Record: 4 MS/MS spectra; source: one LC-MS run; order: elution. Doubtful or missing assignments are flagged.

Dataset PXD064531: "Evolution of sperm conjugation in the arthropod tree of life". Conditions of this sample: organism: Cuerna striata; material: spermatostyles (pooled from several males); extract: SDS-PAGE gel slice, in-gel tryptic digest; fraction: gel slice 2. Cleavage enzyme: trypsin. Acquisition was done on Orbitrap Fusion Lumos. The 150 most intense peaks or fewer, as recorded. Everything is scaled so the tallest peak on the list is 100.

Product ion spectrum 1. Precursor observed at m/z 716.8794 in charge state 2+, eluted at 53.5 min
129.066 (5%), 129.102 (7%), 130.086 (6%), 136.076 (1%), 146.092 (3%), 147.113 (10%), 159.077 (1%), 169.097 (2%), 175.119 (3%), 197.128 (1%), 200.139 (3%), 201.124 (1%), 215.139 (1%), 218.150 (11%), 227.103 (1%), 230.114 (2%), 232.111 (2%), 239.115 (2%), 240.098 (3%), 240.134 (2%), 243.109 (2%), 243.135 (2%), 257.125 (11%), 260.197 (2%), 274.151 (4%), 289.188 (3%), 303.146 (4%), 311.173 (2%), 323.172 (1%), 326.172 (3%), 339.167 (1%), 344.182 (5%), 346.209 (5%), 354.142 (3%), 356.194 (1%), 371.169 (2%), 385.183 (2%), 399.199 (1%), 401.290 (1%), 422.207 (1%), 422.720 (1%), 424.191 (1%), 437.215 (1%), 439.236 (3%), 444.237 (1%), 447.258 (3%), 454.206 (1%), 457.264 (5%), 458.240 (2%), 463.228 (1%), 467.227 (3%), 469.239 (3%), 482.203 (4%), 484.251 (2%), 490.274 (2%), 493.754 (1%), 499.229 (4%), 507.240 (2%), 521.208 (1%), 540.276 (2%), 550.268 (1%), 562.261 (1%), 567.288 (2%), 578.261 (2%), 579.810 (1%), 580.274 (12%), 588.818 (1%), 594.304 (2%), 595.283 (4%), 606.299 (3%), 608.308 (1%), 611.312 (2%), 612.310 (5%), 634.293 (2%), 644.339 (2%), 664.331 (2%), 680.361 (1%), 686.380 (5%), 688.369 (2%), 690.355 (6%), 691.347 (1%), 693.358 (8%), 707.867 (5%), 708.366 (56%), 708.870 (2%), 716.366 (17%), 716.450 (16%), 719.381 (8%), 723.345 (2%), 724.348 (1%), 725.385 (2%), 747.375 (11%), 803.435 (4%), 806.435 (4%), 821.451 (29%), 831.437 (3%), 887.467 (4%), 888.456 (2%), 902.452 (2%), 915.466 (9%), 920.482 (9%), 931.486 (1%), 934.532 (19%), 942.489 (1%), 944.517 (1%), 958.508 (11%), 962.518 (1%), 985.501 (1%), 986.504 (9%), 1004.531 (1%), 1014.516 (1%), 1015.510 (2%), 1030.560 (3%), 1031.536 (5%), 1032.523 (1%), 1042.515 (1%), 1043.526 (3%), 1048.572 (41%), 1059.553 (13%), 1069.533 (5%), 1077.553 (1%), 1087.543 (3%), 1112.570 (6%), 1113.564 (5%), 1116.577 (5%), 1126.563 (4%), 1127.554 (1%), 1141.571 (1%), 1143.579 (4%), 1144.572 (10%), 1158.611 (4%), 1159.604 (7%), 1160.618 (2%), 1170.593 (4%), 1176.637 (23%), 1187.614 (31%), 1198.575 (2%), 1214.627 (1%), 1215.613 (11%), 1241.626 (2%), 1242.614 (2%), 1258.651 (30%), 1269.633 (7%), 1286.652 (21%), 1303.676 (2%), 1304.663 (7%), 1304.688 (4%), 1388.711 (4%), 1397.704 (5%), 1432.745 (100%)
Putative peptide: none found

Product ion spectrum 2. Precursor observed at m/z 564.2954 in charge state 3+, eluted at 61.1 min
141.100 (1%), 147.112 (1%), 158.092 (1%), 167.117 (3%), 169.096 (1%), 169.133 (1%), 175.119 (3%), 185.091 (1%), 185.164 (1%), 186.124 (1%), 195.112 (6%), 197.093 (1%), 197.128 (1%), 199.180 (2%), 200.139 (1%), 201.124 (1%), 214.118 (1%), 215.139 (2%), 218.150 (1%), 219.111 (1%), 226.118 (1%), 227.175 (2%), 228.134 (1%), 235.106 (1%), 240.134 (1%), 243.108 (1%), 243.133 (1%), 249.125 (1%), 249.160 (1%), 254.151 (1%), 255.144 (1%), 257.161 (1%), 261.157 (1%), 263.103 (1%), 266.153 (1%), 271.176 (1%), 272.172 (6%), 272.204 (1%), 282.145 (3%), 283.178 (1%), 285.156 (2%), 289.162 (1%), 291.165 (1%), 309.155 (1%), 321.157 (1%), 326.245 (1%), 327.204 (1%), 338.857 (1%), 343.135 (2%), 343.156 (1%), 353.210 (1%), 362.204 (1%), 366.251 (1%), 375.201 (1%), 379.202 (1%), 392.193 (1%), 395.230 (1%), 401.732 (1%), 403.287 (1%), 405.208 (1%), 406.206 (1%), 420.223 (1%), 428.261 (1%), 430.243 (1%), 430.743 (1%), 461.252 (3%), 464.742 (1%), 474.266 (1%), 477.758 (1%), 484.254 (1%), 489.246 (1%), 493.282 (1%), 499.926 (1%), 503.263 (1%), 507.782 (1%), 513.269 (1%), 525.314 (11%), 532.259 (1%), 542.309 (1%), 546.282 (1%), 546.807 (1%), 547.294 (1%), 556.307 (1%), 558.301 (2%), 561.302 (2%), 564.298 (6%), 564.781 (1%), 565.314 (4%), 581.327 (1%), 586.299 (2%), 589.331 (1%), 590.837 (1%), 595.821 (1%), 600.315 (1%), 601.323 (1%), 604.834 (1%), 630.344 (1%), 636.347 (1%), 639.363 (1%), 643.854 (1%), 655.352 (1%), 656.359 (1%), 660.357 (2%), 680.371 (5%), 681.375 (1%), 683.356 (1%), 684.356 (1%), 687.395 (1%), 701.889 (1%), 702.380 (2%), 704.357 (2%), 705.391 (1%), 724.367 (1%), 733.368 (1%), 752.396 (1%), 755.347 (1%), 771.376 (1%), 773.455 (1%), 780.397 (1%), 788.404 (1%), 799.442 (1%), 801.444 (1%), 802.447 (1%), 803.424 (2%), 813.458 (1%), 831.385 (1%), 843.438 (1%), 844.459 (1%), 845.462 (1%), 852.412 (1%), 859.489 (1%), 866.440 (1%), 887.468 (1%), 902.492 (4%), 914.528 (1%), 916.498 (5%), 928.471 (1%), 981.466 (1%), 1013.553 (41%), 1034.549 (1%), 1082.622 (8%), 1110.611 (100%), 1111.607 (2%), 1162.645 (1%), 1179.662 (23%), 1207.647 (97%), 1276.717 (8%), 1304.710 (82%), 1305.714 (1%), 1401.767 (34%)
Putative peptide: unknown

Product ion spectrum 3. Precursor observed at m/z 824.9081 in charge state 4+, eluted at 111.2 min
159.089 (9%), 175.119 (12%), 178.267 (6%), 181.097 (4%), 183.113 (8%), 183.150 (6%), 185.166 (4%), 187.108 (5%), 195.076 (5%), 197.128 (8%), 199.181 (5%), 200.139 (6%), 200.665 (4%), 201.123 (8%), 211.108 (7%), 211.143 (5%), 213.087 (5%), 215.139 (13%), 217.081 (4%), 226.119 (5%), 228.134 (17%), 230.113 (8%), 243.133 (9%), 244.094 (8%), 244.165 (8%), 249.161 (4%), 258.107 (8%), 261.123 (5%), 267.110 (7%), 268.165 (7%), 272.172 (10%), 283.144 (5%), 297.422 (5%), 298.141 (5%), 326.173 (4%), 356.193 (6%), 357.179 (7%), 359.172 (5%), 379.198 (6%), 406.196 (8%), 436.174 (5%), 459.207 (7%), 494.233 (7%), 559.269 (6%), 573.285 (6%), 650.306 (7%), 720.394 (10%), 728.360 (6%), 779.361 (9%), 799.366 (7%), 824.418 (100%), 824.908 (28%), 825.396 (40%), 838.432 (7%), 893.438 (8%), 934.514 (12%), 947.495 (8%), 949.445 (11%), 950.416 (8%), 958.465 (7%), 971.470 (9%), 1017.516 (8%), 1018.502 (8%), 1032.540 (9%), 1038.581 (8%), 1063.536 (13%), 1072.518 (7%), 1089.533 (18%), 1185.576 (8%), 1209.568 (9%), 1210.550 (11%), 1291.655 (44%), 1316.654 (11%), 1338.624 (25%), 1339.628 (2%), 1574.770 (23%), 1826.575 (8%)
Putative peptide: unassigned

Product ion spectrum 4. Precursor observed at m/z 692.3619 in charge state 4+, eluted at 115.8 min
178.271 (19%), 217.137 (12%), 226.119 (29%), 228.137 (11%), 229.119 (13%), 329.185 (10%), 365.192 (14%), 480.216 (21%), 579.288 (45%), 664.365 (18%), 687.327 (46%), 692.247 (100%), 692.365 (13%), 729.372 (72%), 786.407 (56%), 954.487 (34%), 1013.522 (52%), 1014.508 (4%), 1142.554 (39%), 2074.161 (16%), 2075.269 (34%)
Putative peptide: no confident match